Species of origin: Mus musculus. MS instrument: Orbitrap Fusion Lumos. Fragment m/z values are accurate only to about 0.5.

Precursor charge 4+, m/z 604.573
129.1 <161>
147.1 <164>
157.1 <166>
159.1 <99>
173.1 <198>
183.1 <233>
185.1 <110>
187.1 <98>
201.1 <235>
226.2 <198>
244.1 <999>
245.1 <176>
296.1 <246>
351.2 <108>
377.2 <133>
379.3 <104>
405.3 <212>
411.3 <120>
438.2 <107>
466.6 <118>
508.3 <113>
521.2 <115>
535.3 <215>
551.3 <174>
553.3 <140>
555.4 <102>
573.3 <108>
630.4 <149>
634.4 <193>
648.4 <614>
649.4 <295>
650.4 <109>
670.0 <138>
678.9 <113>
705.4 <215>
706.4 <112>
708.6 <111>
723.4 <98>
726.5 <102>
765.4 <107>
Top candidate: unidentified
Measured neutral mass: 2414.263 Da